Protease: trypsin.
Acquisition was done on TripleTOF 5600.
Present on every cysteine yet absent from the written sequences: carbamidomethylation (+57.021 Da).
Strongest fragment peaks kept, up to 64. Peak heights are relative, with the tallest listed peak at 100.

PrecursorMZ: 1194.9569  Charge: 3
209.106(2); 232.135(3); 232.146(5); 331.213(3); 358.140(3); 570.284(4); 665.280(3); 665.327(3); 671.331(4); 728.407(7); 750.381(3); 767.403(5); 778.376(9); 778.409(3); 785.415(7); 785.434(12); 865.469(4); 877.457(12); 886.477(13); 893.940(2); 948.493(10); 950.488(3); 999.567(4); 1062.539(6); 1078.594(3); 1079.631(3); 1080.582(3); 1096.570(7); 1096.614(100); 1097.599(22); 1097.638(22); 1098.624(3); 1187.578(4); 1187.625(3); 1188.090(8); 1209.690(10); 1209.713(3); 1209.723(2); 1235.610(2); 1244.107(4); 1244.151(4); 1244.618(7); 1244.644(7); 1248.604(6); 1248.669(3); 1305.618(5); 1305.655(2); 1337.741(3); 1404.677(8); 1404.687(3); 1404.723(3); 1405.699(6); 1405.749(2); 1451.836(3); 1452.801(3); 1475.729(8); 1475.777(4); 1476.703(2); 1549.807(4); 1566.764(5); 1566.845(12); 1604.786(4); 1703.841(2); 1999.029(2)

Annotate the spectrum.
y3 331.213
y7 728.407
y8 785.434
y9 886.477
y10 999.567
y11 1096.614
y12 1209.690
y13 1337.741
y15 1566.845
b2 209.106
b8 778.376
b9 877.457
b10 948.493
b11 1062.539
b13 1248.604
b14 1305.618
b15 1404.687
b16 1475.729
b17 1604.786
b18 1703.841
b24(2+) 1187.578
b25(2+) 1244.107
y8-18 767.403
y11-18 1078.594
y15-17 1549.807
b19-18(2+) 893.940
b20-18(2+) 950.488
b21-18 1999.029
b25-17(2+) 1235.610
DNQ internal 358.140
b25(2+) iso1 1244.618

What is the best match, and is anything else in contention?
HAGDLGNIVANADGVAEVTLVDNQIPLTGPNSVVGR
Assignment confidence: 99%
Not ruled out: none

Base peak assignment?
Peak m/z 1096.614 -> y11: the last 11 residues (PLTGPNSVVGR), charge 1+.

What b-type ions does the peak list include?
b2, b8, b9, b10, b11, b13, b14, b15, b16, b17, b18, b24 and b25.